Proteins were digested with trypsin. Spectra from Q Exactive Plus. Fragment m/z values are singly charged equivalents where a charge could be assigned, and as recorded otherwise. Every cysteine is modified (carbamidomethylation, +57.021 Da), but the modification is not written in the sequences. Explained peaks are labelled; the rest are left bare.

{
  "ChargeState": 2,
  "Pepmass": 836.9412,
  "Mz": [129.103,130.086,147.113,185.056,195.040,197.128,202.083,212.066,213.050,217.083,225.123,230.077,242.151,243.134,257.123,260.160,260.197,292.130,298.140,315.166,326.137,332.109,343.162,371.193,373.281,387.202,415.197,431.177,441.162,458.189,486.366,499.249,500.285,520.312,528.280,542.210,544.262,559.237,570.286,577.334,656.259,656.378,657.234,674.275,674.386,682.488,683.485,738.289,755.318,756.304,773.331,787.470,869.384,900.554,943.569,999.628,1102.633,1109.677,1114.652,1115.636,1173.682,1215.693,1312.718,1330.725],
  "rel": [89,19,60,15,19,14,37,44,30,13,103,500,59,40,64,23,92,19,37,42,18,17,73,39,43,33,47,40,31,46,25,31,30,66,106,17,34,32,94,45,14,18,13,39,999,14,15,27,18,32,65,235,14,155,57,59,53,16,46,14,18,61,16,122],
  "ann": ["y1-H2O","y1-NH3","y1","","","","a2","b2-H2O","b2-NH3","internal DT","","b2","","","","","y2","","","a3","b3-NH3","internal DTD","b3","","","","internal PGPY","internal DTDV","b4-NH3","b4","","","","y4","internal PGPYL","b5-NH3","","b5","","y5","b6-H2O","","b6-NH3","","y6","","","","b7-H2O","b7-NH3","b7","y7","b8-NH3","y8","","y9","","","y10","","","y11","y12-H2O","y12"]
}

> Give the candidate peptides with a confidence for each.
DNIDTDVIIPGPYLK (almost certain, 99%)